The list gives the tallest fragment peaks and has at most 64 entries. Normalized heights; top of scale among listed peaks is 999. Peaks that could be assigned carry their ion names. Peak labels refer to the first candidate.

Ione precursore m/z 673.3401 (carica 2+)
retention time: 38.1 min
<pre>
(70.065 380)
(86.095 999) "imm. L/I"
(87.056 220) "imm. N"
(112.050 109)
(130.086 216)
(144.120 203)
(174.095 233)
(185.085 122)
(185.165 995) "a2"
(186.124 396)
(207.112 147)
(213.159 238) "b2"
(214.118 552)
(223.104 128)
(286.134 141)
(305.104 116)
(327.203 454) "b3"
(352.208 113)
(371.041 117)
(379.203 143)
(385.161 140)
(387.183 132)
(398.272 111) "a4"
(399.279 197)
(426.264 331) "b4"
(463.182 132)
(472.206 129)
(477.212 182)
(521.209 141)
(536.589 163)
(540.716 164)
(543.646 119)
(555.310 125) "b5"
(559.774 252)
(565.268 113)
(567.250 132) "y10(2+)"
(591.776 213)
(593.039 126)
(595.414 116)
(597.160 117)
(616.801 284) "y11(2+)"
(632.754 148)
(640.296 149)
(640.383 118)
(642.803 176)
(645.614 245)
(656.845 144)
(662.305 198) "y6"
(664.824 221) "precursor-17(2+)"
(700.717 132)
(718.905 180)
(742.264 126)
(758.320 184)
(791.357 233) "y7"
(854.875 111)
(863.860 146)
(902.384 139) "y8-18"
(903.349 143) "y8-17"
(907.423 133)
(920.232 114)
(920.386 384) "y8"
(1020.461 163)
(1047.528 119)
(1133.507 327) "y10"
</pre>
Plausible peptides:
* LVNVEETDDVGR, probability 98%
Molecular formula: C55H92N16O23
Precursor mass error: +10.0 ppm
Matched intensity: 41%
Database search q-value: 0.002
From protein: ABC transporter substrate-binding protein (dppA, I3R0P6)
Residues: 312-323
Observed mass: 1344.666 Da
Cleavage: one end was not made by the enzyme

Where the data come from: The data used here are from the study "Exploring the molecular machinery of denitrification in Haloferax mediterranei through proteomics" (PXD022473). Sample origin: Haloferax mediterranei ATCC 33500. Experimental condition: strain: R-4 (ATCC 33500); material: membrane fraction (detergent micelles); genotype: wild type; treatment: anaerobic with 50 mM nitrate (denitrifying); time: 6 days anaerobic incubation; medium: 20% salt water with 0.5% yeast extract; extract: Triton X-100 solubilised membrane proteins; method: reversed-phase peptide LC, positive ESI QTOF, Auto MS/MS. Enzyme used for proteolysis: trypsin. The method of fragmentation was CID.